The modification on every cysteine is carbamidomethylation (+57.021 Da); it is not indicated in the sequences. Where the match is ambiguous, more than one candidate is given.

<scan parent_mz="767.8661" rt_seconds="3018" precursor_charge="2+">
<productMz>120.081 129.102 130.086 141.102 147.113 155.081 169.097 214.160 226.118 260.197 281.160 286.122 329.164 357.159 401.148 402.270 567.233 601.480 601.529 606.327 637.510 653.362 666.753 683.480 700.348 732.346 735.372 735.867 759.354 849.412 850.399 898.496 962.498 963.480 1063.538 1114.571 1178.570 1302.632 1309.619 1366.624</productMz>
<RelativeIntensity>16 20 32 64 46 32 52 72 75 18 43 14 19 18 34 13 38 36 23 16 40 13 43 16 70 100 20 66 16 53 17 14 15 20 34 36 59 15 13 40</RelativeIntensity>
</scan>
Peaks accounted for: y1-H2O (129.102), y1-NH3 (130.086), a2 (141.102), y1 (147.113), internal-PG (155.081), b2 (169.097), b3 (226.118), y2 (260.197), internal-PGM (286.122), a4 (329.164), b4 (357.159), internal-PGMN(+0.98) (401.148), y4 (402.270), y6 (606.327), y14-CH4SO(2+) (700.348), y14(2+) (732.346), prec-CH4SO(2+) (735.867), prec-NH3(2+) (759.354), y8 (849.412), y9-CH4SO (898.496), y9 (962.498), y10 (1063.538), y11-CH4SO (1114.571), y11 (1178.570), y13-CH4SO (1302.632), y12 (1309.619), y13 (1366.624)
Candidates, best first: {"APGMN(+0.98)TIDQGM(+15.99)AALK": "90%", "APGMNTIDQ(+0.98)GM(+15.99)AALK": "10%"}
Localization is not certain.
Calculated mass: 1533.7167 Da; Matched intensity: 71%; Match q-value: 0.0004; Taxon: Mus musculus; Observed mass: 1533.718 Da

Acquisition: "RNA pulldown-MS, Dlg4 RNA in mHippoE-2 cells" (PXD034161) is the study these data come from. The sample was obtained from Mus musculus. Recorded for this sample: strain: mHippoE-2; material: hippocampal cell line lysate; extract: RNA pulldown, streptavidin-agarose, biotin elution. The protein sample was treated with trypsin for digestion. Instrument | Q Exactive HF.